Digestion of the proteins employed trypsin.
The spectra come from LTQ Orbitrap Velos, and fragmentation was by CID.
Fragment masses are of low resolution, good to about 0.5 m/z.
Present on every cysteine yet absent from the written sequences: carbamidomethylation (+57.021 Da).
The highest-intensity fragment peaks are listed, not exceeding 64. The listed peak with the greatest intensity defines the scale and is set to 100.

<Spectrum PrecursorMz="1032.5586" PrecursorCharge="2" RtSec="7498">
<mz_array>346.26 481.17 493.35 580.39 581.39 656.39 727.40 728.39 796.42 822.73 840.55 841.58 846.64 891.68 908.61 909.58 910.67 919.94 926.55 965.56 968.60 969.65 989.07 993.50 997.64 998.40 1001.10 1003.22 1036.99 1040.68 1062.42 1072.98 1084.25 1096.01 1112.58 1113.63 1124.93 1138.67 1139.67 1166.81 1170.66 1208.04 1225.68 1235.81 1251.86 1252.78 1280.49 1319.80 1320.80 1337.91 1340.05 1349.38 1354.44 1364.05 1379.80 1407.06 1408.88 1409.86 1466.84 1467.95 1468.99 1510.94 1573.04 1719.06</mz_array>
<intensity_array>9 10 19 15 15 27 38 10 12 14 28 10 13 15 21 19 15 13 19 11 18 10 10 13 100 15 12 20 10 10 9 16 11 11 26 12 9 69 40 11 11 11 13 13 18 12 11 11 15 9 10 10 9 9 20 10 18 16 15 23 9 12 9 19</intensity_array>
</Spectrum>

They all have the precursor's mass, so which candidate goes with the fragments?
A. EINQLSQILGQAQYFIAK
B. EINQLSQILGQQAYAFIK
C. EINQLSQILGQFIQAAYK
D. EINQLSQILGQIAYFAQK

EINQLSQILGQIAYFAQK, choice D.

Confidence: very strong, 98%
Peaks accounted for: 346.26: y3+; 493.35: y4+; 580.39: b5-H2O+; 581.39: b5-NH3+; 656.39: y5+; 727.40: y6+; 728.39: y6+ iso1; 796.42: b7-NH3+; 840.55: y7+; 841.58: y7+ iso1; 908.61: b8-H2O+; 926.55: b8+; 968.60: y8+; 969.65: y8+ iso1; 1138.67: y10+; 1139.67: y10+ iso1; 1251.86: y11+; 1252.78: y11+ iso1; 1319.80: b12-H2O+; 1320.80: b12-NH3+; 1337.91: b12+; 1379.80: y12+; 1408.88: b13+; 1409.86: b13+ iso1; 1466.84: y13+; 1719.06: b15+